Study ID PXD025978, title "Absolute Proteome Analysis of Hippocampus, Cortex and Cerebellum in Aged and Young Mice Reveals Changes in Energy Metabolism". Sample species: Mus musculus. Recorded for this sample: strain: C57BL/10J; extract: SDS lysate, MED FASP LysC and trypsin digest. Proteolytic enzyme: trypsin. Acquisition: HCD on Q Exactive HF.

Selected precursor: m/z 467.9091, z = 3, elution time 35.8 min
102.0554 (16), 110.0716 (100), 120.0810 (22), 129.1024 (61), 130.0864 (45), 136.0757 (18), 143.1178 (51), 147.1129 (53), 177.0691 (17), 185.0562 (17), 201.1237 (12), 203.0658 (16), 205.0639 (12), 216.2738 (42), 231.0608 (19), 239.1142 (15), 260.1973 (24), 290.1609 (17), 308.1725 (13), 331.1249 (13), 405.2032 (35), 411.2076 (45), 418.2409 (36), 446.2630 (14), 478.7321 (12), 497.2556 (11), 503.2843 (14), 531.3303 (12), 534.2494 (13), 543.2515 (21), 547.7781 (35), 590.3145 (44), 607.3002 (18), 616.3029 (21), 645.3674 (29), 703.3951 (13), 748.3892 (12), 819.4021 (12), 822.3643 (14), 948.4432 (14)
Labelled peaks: 147.1129 is y1 +K; 446.2630 is y4 +LGE; 497.2556 is y8(2+); 547.7781 is y9(2+) +T; 616.3029 is y10(2+) +H; 411.2076 is y10(3+); 308.1725 is b3 +GLH; 478.7321 is b8(2+); 129.1024 is y1-H2O; 130.0864 is y1-NH3; 607.3002 is y10-H2O(2+); 290.1609 is b3-H2O; 143.1178 is a2; 239.1142 is int HT; 102.0554 is immonium E; 110.0716 is immonium H; 120.0810 is immonium F
Call: GLHTFERDLGEK
P(correct): 90%
Formula: C61H96N18O20 | Monoisotopic mass: 1400.7048 Da | Matched intensity: 54% | Backbone bonds with an ion: 5 of 11 | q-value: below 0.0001 | Measured neutral mass: 1400.705 Da | Stretches of unproven order: G1-L2, F5-D8, L9-E11